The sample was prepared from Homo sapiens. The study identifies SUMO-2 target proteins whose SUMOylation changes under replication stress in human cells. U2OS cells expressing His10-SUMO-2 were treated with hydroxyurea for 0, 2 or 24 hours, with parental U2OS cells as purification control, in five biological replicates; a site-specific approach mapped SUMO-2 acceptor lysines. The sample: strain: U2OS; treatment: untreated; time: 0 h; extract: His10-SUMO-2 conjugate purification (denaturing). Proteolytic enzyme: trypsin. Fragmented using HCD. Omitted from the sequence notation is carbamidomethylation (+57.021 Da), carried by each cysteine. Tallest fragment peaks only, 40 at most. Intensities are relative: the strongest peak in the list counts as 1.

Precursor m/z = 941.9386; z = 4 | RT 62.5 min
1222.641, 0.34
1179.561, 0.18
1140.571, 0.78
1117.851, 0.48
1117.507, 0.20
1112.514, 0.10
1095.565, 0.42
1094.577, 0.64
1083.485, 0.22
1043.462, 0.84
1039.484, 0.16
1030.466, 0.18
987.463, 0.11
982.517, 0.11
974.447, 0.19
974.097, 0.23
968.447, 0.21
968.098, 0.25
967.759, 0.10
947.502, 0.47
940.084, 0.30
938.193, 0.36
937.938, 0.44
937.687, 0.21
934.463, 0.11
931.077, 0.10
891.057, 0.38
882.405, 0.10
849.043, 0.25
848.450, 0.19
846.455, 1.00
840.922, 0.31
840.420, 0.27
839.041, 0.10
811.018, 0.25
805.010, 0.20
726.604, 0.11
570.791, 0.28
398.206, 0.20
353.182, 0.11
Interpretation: KTGQPEELVSCSDCGRSGHPSCLQFTPVMMAAVK (60%)
Annotated peaks: 846.46 [y8], 1043.46 [b19++], 1094.58 [y10], 1117.85 [y30+++ isotope], 947.50 [y9], 937.94 [p-NH3++++ isotope], 891.06 [b24+++], 938.19 [p-NH3++++ 2nd isotope], 1222.64 [y11], 840.92 [y15++ isotope], 940.08 [b25+++], 840.42 [y15++], 1083.49 [b20-NH3++], 937.69 [p-NH3++++], 1117.51 [y30+++], 398.21 [b4-NH3], 982.52 [b9]